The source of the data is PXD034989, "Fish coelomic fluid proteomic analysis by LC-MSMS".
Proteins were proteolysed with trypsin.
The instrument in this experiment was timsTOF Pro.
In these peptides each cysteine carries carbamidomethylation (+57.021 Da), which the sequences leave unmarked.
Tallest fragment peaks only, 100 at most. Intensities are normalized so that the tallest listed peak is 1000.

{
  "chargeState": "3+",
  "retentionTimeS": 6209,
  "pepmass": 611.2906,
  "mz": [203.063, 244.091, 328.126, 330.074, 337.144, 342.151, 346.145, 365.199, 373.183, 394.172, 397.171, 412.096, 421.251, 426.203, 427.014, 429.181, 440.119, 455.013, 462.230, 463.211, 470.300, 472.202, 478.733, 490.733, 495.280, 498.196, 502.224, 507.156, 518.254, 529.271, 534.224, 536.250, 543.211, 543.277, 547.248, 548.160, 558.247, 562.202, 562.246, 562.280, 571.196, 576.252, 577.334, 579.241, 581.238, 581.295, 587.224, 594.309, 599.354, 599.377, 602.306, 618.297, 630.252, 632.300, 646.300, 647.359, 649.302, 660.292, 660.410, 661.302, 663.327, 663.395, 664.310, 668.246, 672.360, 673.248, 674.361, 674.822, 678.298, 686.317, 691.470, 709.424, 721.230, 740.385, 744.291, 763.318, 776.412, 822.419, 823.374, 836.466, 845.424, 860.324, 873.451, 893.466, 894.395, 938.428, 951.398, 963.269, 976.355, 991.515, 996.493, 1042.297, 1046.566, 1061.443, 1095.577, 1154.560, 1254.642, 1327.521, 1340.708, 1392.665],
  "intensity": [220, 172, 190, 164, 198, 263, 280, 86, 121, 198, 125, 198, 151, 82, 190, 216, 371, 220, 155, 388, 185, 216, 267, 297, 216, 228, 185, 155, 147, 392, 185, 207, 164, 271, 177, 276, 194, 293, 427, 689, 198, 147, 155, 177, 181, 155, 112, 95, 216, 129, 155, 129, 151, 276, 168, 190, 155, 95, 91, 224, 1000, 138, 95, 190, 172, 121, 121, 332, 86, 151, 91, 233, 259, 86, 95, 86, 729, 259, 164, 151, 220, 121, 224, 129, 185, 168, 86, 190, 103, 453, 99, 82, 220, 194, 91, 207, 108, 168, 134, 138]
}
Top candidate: DQTFSVYSQLTVNDSK (very strong)
PTMs: none; Formula: C79H122N20O30; Precursor mass error: -7.4 ppm; Share of listed intensity explained: 18%; Bond coverage: 7 of 15; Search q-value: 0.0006; Precursor neutral mass: 1830.850 Da; Order not shown by the fragments: D1-Q2, T3-S5, Y7-Q9, N13-K16
Fragment ions: b2 (244.091), y4 (463.211), y5 (562.280), b5 (579.241), y6-NH3 (646.300), b6-H2O (660.292), y6 (663.327), b6 (678.298), y7 (776.412), y10 (1154.560)